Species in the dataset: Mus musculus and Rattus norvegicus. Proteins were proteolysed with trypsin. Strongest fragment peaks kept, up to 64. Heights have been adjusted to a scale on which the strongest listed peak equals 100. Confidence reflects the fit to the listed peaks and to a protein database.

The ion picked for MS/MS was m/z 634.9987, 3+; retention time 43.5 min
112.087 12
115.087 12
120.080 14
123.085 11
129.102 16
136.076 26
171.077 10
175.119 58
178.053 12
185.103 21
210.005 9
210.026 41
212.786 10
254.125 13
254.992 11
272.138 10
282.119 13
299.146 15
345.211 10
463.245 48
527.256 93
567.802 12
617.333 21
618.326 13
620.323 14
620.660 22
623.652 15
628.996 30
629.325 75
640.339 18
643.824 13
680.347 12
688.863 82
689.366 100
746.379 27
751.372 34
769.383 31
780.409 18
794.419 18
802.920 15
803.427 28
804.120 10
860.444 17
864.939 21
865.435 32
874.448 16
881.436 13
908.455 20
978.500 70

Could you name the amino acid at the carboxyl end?
Arginine, symbol R.

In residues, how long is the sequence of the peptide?
Peptide length = 15 residues.

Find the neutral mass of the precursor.
Result 1901.974 Da; calc: (m/z − 1.00728) × 3.

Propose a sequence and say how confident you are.
[+27.9949]-RNLDIERPTYTNLNR - 85%

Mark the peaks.
112.09 (immonium R-NH3); 136.08 (immonium Y); 175.12 (y1+); 185.10 (b1+); 272.14 (y2-NH3+); 282.12 (b2-NH3+); 299.15 (b2+); 463.25 (b7++); 527.26 (b4+); 567.80 (y9++); 617.33 (y5+); 629.00 (precursor-H2O+++); 629.33 (precursor-NH3+++); 640.34 (b5+); 643.82 (b10++); 680.35 (y11-NH3++); 688.86 (y11++); 689.37 (y11++ M+1); 746.38 (y12++); 751.37 (b12++); 769.38 (b6+); 802.92 (y13++); 803.43 (y13++ M+1); 864.94 (b14++); 865.44 (b14++ M+1); 881.44 (y7+); 908.46 (b7-NH3+); 978.50 (y8+)

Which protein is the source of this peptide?
Tubulin alpha-1A chain (Tuba1a, P68369, Mus musculus), residues 215 to 229; the same sequence is also encoded elsewhere (other genes: 15).